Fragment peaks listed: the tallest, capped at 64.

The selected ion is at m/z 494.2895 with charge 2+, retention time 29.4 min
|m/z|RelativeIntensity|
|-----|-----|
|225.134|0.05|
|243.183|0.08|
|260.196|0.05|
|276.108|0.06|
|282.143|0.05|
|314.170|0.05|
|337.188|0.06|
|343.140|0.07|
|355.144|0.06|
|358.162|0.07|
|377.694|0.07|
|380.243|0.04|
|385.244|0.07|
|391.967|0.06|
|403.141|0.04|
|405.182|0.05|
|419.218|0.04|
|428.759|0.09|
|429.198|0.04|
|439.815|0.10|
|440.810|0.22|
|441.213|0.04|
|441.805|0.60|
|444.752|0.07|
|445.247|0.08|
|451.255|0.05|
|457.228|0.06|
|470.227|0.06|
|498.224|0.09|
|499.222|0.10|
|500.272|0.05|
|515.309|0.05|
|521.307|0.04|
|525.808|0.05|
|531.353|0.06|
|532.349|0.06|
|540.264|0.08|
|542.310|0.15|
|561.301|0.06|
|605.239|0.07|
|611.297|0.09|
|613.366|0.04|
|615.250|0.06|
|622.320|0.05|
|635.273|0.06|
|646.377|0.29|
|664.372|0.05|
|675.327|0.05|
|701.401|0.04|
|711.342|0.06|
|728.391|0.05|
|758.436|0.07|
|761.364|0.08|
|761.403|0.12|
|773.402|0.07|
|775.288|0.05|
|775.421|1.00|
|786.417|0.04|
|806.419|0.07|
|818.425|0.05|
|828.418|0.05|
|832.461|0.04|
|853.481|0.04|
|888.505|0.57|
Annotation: 260.20: y2+, 358.16: int LED, 385.24: int ASIL, 429.20: int LEDA, 444.75: y8++, 457.23: b4+, 531.35: y5+, 646.38: y6+, 728.39: b7+, 775.42: y7+, 888.51: y8+
Leading candidate: VLEDASILK 99%
Mods: none; Formula: C44H78N10O15; Monoisotopic mass: 986.5648 Da; Precursor mass error: -0.4 ppm; Intensity explained: 37%; Cleavages seen: 5 of 8; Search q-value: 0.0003; Species: Brucella abortus; Order not fixed by the main ion series: A5-I7, L8-K9

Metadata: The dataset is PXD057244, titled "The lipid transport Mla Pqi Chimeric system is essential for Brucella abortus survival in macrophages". The material is from Brucella abortus. Cells lysed with DDM buffer and sonicated; avidin blocking; MpcA-StrepTag affinity purification on MagStrep XT beads; FASP tryptic digestion; LC-MS/MS on a timsTOF Pro. Sample conditions: material: cell lysate; extract: Strep-tag affinity pull-down of MpcA (MagStrep XT beads). Proteins were cut into peptides with trypsin. The instrument in this experiment was timsTOF Pro.